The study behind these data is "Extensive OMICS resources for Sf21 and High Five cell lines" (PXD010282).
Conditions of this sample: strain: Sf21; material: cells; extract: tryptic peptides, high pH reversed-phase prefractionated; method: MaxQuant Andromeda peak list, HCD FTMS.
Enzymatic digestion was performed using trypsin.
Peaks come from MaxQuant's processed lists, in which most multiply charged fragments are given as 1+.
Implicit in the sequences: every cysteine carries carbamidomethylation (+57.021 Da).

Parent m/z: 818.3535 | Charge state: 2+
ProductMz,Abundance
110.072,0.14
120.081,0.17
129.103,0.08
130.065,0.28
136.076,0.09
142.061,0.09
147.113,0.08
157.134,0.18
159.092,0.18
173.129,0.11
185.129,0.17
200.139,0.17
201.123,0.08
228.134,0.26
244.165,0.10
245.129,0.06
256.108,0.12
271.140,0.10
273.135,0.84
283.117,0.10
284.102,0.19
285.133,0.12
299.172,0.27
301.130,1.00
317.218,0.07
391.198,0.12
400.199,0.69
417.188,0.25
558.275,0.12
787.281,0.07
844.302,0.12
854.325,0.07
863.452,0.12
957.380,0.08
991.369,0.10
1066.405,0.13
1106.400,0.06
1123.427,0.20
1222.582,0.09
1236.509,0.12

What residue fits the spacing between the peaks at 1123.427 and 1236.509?
A residue mass of 113.084, that of leucine or isoleucine (L/I), matches the observed gap of 113.082.

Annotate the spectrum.
110.072 -> imm(H), 120.081 -> imm(F), 136.076 -> imm(Y), 159.092 -> imm(W), 273.135 -> a2, 283.117 -> b2-H2O, 284.102 -> b2-NH3, 285.133 -> internal-HF, 301.130 -> b2, 400.199 -> b3, 417.188 -> y3, 787.281 -> internal-PDNCYH, 854.325 -> y6, 1066.405 -> y8, 1106.400 -> y9-NH3, 1123.427 -> y9, 1236.509 -> y10

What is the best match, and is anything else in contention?
1) NWVLGPDNCYHFN (confident, 99%)

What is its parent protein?
26S proteasome non-ATPase regulatory subunit 8 (LOC118267800, A0A2H1WAV7, Spodoptera frugiperda), residues 223 to 235; the same sequence is also encoded elsewhere (other genes: 1).

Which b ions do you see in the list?
b2 and b3.

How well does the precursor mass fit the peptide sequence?
The m/z should be 818.3541 in theory, so the error is -0.7 ppm.